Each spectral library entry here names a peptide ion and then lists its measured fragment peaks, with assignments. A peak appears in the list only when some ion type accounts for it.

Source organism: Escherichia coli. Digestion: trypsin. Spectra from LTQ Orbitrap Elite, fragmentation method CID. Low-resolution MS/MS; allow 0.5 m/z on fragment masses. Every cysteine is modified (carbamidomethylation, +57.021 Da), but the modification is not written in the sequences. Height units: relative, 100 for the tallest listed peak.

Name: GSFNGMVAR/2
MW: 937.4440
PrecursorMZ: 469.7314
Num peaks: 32
145.00 12 b2
174.98 32 y1
229.01 7 y2-17
246.03 78 y2
267.01 61 y5^2+
273.96 37 b3-18
292.13 7 b3
345.17 93 y3
378.19 6 a4
388.11 9 b4-18
389.08 9 b4-17
397.94 25 y7^2+
406.10 41 b4
407.25 5 b4 13C
441.07 9 y8^2+
445.12 5 b5-18
446.09 17 b5-17
461.01 100 prec-18^2+
476.21 22 y4
533.22 71 y5
534.10 13 y5 13C
576.07 6 b6-18
577.14 22 b6-17
578.26 7 b6-17 13C
594.27 6 b6
647.27 47 y6
648.37 10 y6 13C
675.21 5 b7-18
693.24 17 b7
764.35 6 b8
794.36 15 y7
795.47 6 y7 13C
Probability correct: 99%

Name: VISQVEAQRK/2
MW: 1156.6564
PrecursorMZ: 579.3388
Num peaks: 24
184.99 54 a2
213.02 37 b2
285.04 12 y2-18
300.03 10 b3
410.19 9 b4-18
414.19 17 y3-17
428.04 17 b4
431.07 15 y3
473.36 54 y8^2+
485.28 8 y4-17
499.25 9 a5
502.20 73 y4
503.19 19 y4 13C
510.25 9 b5-17
527.20 14 b5
631.25 100 y5
632.27 30 y5 13C
730.32 55 y6
731.46 20 y6 13C
858.51 10 y7
928.29 12 y8-17
945.39 80 y8
946.32 29 y8 13C
1011.41 8 b9
Probability correct: 99%

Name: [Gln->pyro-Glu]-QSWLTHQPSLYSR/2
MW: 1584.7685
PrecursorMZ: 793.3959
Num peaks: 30
367.00 9 b3-18
384.97 7 b3
425.24 6 y3
470.17 2 a4
498.07 3 b4
538.14 3 y4
581.12 7 b5-18
599.18 8 b5
625.21 4 y5
708.28 7 a6
718.13 11 b6-18
722.27 100 y6
723.23 33 y6 13C
736.21 12 b6
737.35 4 b6 13C
784.37 3 prec-18^2+
832.34 3 y7-18
833.26 6 y7-17
834.25 2 y7-17 13C
836.33 3 a7
846.22 2 b7-18
850.30 33 y7
851.29 13 y7 13C
864.24 43 b7
865.26 13 b7 13C
987.38 21 y8
988.36 7 y8 13C
1088.44 11 y9
1089.42 3 y9 13C
1161.31 2 b10
Probability correct: 99%

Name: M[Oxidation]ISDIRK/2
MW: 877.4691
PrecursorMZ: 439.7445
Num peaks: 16
128.97 13 y1-18
146.96 30 y1
232.99 100 a2
261.03 28 b2
303.30 8 y2
348.13 8 b3
416.30 63 y3
417.18 7 y3 13C
431.14 42 prec-18^2+
463.21 14 b4
531.18 15 y4
600.33 8 y5-18
618.32 97 y5
619.48 31 y5 13C
704.28 11 a6
731.38 44 y6
Probability correct: 99%